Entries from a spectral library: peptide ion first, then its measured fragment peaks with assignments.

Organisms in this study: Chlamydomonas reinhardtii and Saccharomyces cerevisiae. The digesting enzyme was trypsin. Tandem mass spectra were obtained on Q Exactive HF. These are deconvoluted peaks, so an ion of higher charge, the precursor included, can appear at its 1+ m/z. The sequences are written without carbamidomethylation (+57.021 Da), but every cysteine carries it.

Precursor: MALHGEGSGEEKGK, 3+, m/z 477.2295
[102.055,4] <imm E>
[104.053,16] <imm M>
[110.072,10] <imm H>
[112.087,2]
[129.102,19] <y1-H2O>
[130.069,2]
[130.087,2] <y1-NH3>
[147.113,4] <y1>
[159.077,3]
[175.090,9] <a2>
[175.119,10]
[183.114,3]
[186.125,3] <y2-H2O>
[187.073,3]
[195.089,2]
[203.085,8] <b2>
[204.134,9] <y2>
[210.026,2]
[211.109,2]
[223.445,3]
[228.135,7]
[234.124,2]
[240.135,5]
[251.150,5]
[267.960,15]
[315.173,2]
[322.188,4] <ALH internal>
[324.131,2] <HGE internal>
[324.173,3] <y6++>
[332.229,5] <y3>
[354.699,2]
[384.237,3]
[413.253,5]
[418.203,4]
[426.210,2]
[443.264,2] <y4-H2O>
[448.734,2]
[461.274,6] <y4>
[508.251,2]
[512.328,2]
[515.258,29]
[552.291,4]
[590.315,2] <y5>
[596.787,2]
[612.322,2]
[629.340,6]
[647.339,8] <y6>
[654.255,2]
[673.329,2]
[696.316,3] <b7>
[709.375,17]
[726.401,62]
[791.390,6] <y8>
[823.415,2]
[840.446,8]
[936.498,3]
[953.529,100]
[959.445,2] <y10-H2O>
[977.455,15] <y10>
[1096.505,7] <y11-H2O>
[1114.513,28] <y11>
[1227.602,5] <y12>
[1280.630,3] <y13-H2O>
[1298.635,11] <y13>
Estimated probability: 99%

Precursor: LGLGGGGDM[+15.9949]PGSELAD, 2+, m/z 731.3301
[102.056,17] <imm E>
[110.072,11]
[118.999,28]
[120.081,30]
[129.103,47]
[130.087,11]
[134.045,28] <y1>
[134.993,19]
[136.076,32]
[147.113,27]
[150.971,15]
[152.071,12]
[155.082,10]
[157.134,31]
[171.113,15] <b2>
[173.130,11]
[175.119,32]
[178.053,32]
[183.114,9]
[185.129,34]
[186.088,20]
[187.145,22]
[199.072,27]
[200.141,10]
[201.124,15]
[203.123,11]
[205.082,68] <y2>
[210.026,29]
[215.139,38]
[217.083,11]
[219.080,15]
[223.851,9]
[224.104,18] <PGS-H2O internal>
[228.134,14] <GLG internal>
[242.115,9] <PGS internal>
[243.136,10]
[261.155,9]
[280.131,10]
[285.156,36] <GLGG internal>
[339.925,11]
[353.145,22]
[371.155,25] <PGSE internal>
[484.240,11] <PGSEL internal>
[499.218,12]
[517.212,10]
[615.364,31]
[617.333,9]
[627.315,15] <b8>
[688.318,27] <y7>
[702.405,11]
[710.349,17] <b9-CH4SO>
[722.873,18]
[756.333,42] <b9-H2O>
[774.344,100] <b9>
[801.473,14]
[879.431,13]
[886.523,9]
[928.418,52] <b11>
[997.453,16]
[1015.451,10] <b12>
[1042.494,18]
[1080.499,19] <b13-CH4SO>
[1126.485,58] <b13-H2O>
[1144.492,75] <b13>
Estimated probability: 99%